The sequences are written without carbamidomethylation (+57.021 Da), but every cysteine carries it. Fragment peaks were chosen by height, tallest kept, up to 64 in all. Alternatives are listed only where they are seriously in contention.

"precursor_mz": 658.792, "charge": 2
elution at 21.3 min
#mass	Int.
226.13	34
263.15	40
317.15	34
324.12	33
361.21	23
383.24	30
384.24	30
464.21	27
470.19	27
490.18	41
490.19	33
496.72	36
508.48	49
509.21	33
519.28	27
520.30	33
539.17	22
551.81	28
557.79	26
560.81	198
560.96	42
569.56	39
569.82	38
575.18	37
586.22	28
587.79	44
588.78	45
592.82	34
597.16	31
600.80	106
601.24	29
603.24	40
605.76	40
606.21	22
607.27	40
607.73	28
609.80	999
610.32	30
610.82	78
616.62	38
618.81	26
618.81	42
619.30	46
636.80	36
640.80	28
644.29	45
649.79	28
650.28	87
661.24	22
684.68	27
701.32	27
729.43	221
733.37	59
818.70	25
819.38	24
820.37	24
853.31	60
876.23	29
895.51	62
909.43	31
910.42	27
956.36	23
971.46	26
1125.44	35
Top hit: RS(ph)PS(ph)PLGTSVR
Confidence: 0.90
Chemical formula: C48H87N17O22P2
Calculated monoisotopic mass: 1315.5687 Da
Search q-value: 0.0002
Protein match: Pleckstrin homology-like domain family B member 2 (PHLDB2, Q86SQ0)
Location: 70-80
Organism: Homo sapiens
Order not fixed by the main ion series: R1-S4, P5-L6, G7-T8, S9-R11
Annotation: 226.13 is b2-H3PO4+, 361.21 is y3+, 490.18 is b4-H3PO4+, 519.28 is y5+, 609.80 is precursor-H3PO4++, 649.79 is precursor-H2O++, 650.28 is precursor-NH3++, 729.43 is y7+, 895.51 is y9-H3PO4+, 956.36 is b8+, 1125.44 is b10-NH3+

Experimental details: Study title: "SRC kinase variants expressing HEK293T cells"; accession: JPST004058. Source organism: Homo sapiens. Experimental condition: strain: HEK293T; material: cell lysate; extract: TiO2 phosphopeptide enrichment. The peptides result from digestion with trypsin.